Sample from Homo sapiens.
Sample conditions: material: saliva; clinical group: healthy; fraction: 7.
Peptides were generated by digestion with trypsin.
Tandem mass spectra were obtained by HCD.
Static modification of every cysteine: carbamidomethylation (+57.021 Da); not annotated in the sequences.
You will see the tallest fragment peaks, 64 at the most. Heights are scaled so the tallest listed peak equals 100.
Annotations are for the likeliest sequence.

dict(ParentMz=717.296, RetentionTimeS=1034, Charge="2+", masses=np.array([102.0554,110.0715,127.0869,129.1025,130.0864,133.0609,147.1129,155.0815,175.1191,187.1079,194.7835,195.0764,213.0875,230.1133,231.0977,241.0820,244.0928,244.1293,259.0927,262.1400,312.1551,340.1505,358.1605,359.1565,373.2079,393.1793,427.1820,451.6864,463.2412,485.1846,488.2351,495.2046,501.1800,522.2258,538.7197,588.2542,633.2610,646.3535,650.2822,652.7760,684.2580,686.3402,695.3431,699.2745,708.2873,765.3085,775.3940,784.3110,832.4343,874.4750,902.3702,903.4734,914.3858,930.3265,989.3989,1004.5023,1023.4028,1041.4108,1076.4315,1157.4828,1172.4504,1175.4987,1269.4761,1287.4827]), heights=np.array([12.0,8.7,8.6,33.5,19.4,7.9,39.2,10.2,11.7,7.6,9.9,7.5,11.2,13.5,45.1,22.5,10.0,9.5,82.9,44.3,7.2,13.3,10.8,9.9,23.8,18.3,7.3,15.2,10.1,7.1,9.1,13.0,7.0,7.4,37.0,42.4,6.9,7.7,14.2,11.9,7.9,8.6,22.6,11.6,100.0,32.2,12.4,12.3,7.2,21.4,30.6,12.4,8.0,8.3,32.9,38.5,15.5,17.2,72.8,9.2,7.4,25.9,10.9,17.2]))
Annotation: a1 (102.0554), imm. H (110.0715), y1-H2O (129.1025), y1-NH3 (130.0864), y1 (147.1129), int. VS (187.1079), a2 (231.0977), b2-H2O (241.0820), int. DQ (244.0928), y2-H2O (244.1293), b2 (259.0927), y2 (262.1400), b3-H2O (340.1505), b3 (358.1605), y3 (393.1793), b4-H2O (427.1820), y7++ (451.6864), y8++ (495.2046), y4 (522.2258), y9++ (538.7197), y10++ (588.2542), y5-NH3 (633.2610), y5 (650.2822), y11++ (652.7760), precursor-H2O++ (708.2873), y6 (765.3085), b7 (784.3110), y7 (902.3702), y8 (989.3989), b9-H2O (1023.4028), b9 (1041.4108), y9 (1076.4315), y10-H2O (1157.4828), b10 (1172.4504), y10 (1175.4987), b11-H2O (1269.4761), b11 (1287.4827)
Peptide: EEVSSHDQEMDK (0.99)
Chemical formula: C56H88N16O26S
Monoisotopic mass: 1432.5776 Da
Matched intensity: 74%
Cleavages seen: 11 of 11
Protein match: Cingulin-like protein 1 (CGNL1, Q0VF96)
Protein positions: 769-780
Protein's organism: Homo sapiens
Neutral mass: 1432.577 Da
Order taken from the database: none